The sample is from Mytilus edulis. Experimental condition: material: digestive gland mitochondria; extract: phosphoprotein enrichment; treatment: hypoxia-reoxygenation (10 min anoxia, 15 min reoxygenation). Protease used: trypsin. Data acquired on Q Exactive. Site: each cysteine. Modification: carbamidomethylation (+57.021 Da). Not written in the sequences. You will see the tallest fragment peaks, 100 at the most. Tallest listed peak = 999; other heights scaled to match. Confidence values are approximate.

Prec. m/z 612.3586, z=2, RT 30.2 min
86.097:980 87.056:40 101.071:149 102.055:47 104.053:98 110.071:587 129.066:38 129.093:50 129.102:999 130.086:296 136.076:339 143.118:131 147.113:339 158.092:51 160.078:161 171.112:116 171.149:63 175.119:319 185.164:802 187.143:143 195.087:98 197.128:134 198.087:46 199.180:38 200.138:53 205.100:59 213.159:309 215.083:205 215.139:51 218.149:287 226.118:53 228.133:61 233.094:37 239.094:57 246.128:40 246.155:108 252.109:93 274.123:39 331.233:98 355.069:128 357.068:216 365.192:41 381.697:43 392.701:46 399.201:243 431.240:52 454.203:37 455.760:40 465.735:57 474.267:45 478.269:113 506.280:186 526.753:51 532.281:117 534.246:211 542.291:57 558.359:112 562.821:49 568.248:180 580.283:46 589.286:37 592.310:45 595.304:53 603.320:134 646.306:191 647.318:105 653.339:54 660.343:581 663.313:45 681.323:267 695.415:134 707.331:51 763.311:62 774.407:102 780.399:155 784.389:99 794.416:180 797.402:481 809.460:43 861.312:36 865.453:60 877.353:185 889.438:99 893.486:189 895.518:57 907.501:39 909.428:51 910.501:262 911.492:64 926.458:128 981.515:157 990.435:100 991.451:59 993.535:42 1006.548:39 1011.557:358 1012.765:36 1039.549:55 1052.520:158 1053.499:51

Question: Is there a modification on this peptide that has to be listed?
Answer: No modifications to list.

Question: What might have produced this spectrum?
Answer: VLTTNHNIIAK, 99%

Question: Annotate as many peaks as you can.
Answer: 86.097 [imm(L/I)], 87.056 [imm(N)], 110.071 [imm(H)], 129.102 [y1-H2O], 130.086 [y1-NH3], 147.113 [y1], 185.164 [a2], 200.138 [y2-H2O], 213.159 [b2], 218.149 [y2], 331.233 [y3], 365.192 [internal HNI], 381.697 [b7-H2O^2], 454.203 [internal TTNH], 455.760 [y8^2], 506.280 [y9^2], 558.359 [y5], 562.821 [y10^2], 695.415 [y6], 780.399 [b7], 809.460 [y7], 893.486 [b8], 910.501 [y8], 993.535 [y9-H2O], 1011.557 [y9]

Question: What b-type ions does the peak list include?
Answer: b2, b7 and b8.